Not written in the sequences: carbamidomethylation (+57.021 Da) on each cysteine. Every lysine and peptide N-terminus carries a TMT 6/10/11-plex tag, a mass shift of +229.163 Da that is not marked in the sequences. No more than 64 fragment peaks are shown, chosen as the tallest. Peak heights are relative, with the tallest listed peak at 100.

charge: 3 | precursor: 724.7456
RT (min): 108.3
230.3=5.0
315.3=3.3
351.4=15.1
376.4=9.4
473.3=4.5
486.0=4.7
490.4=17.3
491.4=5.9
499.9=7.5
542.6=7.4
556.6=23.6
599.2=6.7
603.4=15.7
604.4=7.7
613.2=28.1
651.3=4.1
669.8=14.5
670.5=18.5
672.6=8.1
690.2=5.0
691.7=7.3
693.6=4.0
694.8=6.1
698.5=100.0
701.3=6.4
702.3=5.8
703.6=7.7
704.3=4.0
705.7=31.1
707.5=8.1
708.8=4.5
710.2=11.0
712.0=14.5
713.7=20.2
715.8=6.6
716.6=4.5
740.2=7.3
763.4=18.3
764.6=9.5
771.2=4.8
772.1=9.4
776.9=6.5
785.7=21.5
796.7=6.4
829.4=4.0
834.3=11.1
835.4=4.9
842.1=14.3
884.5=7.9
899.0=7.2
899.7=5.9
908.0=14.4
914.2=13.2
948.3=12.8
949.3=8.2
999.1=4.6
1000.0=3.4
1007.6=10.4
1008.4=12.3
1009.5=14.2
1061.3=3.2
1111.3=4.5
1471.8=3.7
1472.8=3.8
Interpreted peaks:
- y1 +K, 376.4
- y2 +N, 490.4
- y3 +L, 603.4
- y4 +C, 763.4
- y5 +A, 834.3
- y6 +N, 948.3
- y11, 1471.8
- b4, 701.3
- b4^2, 351.4
- b7^2 +PSL, 499.9
- b8^2 +L, 556.6
- b9^2 +I, 613.2
- b10^2 +N, 669.8
- b11^2 +A, 705.7
- b12^2 +C, 785.7
- b13^2 +L, 842.1
- y2 13C, 491.4
- y3 13C, 604.4
- y5 13C, 835.4
- y6 13C, 949.3
- y11 13C, 1472.8
Best hit: EARDPSLLINACLNK
Certainty: 0.99
Elemental formula: C88[13C]8H164N24[15N]2O28S; Error: +0.5 ppm; Share of listed intensity explained: 40%; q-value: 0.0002; Species: Homo sapiens; Observed mass: 2171.215 Da

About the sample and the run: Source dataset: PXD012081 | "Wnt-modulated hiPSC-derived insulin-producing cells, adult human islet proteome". Sample organism: Homo sapiens. Experimental condition: run type: fraction series; material: hiPSC-derived pancreatic endocrine cells and adult pancreatic islets (mixed in TMT pool); extract: basic pH reversed-phase peptide fraction. Proteolysis was carried out with trypsin. Instrument: Orbitrap Fusion (fragmentation by CID). Fragment tolerance: 0.5 m/z.